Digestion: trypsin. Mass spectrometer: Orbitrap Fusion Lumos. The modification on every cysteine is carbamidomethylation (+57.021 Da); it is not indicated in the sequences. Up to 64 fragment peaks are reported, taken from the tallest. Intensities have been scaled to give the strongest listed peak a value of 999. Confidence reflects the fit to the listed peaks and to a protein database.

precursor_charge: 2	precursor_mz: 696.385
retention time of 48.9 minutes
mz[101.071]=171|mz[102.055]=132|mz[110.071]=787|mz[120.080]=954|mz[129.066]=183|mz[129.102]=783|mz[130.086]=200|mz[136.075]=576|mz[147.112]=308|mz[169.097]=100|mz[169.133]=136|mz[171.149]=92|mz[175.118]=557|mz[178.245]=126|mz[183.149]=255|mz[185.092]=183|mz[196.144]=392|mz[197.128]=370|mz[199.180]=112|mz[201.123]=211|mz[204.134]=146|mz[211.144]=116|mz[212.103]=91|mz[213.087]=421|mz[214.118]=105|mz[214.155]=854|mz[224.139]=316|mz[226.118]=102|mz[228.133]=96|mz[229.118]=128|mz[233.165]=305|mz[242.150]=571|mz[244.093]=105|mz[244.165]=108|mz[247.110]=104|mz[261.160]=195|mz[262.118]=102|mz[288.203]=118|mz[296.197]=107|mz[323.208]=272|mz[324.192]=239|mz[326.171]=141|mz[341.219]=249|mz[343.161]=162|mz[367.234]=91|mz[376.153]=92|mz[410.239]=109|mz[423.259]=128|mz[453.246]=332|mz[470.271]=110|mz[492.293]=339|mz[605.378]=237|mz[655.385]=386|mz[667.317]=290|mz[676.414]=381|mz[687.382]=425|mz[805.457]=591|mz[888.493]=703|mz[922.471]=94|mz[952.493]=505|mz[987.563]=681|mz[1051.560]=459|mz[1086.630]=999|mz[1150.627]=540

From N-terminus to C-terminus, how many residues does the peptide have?
A total of 12 residues.

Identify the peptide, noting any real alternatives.
QIVVM[Oxidation]EALGFLR [90%]

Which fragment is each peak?
ion	m/z
a1	101.071
Imm-E	102.055
Imm-F	120.080
y1	175.118
a2	214.155
b2-H2O	224.139
internal-FL-CO	233.165
b2	242.150
internal-VM[Oxidation]	247.110
internal-FL	261.160
y2	288.203
b3-H2O	323.208
b3-NH3	324.192
b3	341.219
internal-VM[Oxidation]E	376.153
b4-NH3	423.259
y4	492.293
y5	605.378
y6	676.414
prec-H2O++	687.382
y7	805.457
y8-CH4SO	888.493
y8	952.493
y9-CH4SO	987.563
y9	1051.560
y10-CH4SO	1086.630
y10	1150.627

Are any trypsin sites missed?
No, none.

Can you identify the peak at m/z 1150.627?
What appears at m/z 1150.627 is y10, namely the last 10 residues (VVMEALGFLR), charge 1+.

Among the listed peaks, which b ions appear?
b2 and b3.

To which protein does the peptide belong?
RNA polymerase subunit sigma (CUC04_05870, A0A2G9IGR7), residues 81 to 92 (other genes whose proteins hold it: 6).